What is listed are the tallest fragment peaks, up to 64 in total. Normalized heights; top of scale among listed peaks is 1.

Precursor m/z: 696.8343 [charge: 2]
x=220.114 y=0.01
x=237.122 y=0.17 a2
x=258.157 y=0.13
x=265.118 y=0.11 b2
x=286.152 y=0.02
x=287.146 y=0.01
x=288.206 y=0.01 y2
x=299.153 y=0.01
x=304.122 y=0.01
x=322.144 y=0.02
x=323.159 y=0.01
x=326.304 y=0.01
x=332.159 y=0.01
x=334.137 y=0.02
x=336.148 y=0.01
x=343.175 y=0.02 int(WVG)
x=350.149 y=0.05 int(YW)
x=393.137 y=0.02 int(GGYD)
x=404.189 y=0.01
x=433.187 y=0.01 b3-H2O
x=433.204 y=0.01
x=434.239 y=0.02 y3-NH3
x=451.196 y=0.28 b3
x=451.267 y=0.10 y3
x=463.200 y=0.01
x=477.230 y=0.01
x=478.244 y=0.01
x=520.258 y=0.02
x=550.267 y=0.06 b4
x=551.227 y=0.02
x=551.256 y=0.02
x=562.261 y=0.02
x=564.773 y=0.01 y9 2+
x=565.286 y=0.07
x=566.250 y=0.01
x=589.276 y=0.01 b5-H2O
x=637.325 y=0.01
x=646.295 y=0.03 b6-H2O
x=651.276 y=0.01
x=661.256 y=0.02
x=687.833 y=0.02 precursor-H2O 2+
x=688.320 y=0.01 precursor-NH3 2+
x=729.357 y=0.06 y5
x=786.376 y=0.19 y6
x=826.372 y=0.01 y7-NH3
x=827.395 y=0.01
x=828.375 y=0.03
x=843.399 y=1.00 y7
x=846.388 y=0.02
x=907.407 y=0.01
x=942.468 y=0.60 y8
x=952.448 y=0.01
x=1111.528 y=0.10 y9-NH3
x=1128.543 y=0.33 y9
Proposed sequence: TYWVGGYDYIR, probability 99%
Molecular formula: C67H89N15O18
Residues the ladder does not order: T1-Y2, Y7-D8, I10-R11

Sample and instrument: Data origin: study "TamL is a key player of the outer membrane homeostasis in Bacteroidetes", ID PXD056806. Organism(s): Flavobacterium johnsoniae. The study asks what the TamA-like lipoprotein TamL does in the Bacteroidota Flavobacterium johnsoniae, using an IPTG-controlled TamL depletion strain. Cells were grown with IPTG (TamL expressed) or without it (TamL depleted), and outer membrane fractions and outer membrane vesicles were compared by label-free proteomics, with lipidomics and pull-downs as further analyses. Sample conditions: medium: CYE medium. The protein sample was treated with trypsin for digestion. Measurements were performed with timsTOF Pro as the instrument.